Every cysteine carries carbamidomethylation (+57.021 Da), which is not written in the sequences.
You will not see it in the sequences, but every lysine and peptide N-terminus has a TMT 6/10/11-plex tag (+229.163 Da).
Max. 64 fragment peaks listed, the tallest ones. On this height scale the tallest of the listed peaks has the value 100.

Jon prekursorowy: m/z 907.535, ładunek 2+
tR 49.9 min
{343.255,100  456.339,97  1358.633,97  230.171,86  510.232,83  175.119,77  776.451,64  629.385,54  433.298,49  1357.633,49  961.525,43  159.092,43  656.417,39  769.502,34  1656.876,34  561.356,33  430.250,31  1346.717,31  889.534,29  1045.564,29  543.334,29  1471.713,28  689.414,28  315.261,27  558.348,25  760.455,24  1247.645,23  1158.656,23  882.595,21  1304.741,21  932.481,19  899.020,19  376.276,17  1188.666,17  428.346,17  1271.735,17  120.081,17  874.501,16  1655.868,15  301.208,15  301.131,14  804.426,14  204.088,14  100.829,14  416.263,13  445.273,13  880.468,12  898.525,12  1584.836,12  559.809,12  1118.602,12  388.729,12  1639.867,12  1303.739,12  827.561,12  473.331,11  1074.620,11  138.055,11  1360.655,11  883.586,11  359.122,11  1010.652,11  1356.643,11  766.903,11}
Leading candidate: AELLLLQSTAEQLR
Est. probability: 0.99
PTMs: only the fixed ones
Calculated monoisotopic mass: 1813.0512 Da
Share of listed intensity explained: 27%
Backbone bonds with an ion: 9 of 13
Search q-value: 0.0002
Protein match: Neuronal pentraxin receptor (Nptxr, O35764)
Residues the ladder does not order: S8-E11, Q12-L13
Peak annotations: 175.119 is y1 | 416.263 is y3 | 804.426 is y7 | 932.481 is y8 | 1045.564 is y9 | 1158.656 is y10 | 1271.735 is y11 | 301.208 is b1 | 430.250 is b2 | 543.334 is b3 | 656.417 is b4 | 769.502 is b5 | 882.595 is b6 | 1010.652 is b7 | 898.525 is parent-H2O++ | 899.020 is parent-NH3++ | 230.171 is whole tag
Likely also present: GATVAFLNDEVWNLSNAQQGK (3+, m/z 907.49): 376.276 is y1 | 433.298 is y2 | 558.348 is b4 | 561.356 is y3 | 629.385 is b5 | 689.414 is y4 | 760.455 is y5 | 776.451 is b6 | 874.501 is y6 | 889.534 is b7 | 961.525 is y7 | 1074.620 is y8 | 1118.602 is b9 | 1247.645 is b10 | 1346.717 is b11

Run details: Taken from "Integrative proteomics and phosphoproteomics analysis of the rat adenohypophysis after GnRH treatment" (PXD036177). The origin of the sample is Rattus norvegicus. Recorded for this sample: material: adenohypophysis; multiplexed conditions: negative control and GnRH (gonadorelin) treated. The protease used was trypsin. Instrument: Q Exactive HF, HCD.